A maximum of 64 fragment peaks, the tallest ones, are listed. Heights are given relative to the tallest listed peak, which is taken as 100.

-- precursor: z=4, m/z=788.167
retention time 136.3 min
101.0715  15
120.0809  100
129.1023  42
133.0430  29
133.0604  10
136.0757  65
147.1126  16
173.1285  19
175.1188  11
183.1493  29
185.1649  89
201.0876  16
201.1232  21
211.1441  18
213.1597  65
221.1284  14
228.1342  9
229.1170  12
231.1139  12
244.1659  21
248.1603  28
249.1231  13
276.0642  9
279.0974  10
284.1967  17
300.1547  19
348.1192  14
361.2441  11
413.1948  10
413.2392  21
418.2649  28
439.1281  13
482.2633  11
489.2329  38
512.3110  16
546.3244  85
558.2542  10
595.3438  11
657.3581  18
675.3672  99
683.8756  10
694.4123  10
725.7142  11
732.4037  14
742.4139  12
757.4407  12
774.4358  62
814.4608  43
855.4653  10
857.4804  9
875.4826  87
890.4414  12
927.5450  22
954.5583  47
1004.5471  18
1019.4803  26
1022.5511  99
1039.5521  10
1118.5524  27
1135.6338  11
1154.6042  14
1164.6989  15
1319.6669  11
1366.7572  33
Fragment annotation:
y1 147.11
y2 248.16
y3 361.24
y4 418.26
y6 546.32
y7 675.37
y8 774.44
y9 875.48
y10 1022.55
y11 1135.63
y24^2 1319.67
b2 213.16
b3 284.20
b4 413.24
b5 512.31
b9 954.56
b11 1164.70
b13 1366.76
b13^2 683.88
b14^2 732.40
y1-18 129.10
y4-17^2 201.12
y7-18 657.36
y9-18 857.48
y10-18 1004.55
b7-18 694.41
a2 185.16
internal-PL-28 183.15
internal-AE 201.09
internal-PL 211.14
internal-FT-28 221.13
internal-EV 229.12
internal-FT-18 231.11
internal-FT 249.12
internal-DC[+57.0215] 276.06
internal-YD 279.10
internal-VAE 300.15
internal-YDC[+57.0215] 439.13
internal-DPLY 489.23
immonium F 120.08
immonium C(cam) 133.04
immonium Y 136.08
Matches:
* LVAEVSLKNPLSDPLYDC[+57.0215]IFTVEGAGLTK, secure, 99%
Chemical formula: C142H229N33O45S; Theoretical neutral mass: 3148.6366 Da; Matched intensity: 80%; Protein: Protein-glutamine gamma-glutamyltransferase 2 (Tgm2, P21981)

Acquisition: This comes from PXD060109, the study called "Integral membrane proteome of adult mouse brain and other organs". In terms of species, the sample is from Mus musculus. Recorded for this sample: genotype: wild type; material: bladder; extract: integral membrane fraction (carbonate-extracted); time: adult. Protease: trypsin.